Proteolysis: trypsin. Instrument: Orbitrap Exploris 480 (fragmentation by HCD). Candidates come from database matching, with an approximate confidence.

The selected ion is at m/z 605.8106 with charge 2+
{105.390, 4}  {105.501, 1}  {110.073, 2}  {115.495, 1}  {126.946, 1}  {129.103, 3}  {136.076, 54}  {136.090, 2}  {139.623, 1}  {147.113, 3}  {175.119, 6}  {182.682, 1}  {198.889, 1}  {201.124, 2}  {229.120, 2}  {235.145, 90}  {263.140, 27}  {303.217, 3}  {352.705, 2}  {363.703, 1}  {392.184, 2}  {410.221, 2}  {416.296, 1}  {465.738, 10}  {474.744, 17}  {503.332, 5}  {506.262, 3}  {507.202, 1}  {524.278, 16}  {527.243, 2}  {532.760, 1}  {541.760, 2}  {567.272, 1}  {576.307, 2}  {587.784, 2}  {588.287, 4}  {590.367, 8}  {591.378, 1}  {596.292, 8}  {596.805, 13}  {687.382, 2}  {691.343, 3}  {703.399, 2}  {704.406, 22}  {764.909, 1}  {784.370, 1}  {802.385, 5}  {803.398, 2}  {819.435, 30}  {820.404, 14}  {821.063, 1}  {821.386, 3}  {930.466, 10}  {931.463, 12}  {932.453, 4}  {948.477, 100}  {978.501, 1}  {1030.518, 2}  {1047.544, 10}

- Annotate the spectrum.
  129.103: y1-H2O+ | 136.076: imm. Y | 147.113: y1+ | 201.124: int SI | 229.120: int VE | 235.145: a2+ | 263.140: b2+ | 303.217: y2+ | 352.705: y6++ | 392.184: b3+ | 410.221: y7++ | 416.296: y3+ | 465.738: y8-H2O++ | 474.744: y8++ | 503.332: y4+ | 507.202: b4+ | 524.278: y9++ | 532.760: b9++ | 590.367: y5+ | 596.805: prec-H2O++ | 687.382: y6-NH3+ | 704.406: y6+ | 819.435: y7+ | 930.466: y8-H2O+ | 931.463: y8-NH3+ | 948.477: y8+ | 1030.518: y9-NH3+ | 1047.544: y9+

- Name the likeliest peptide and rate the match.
  YVEDNSSIRK
Confidence: confident, 99%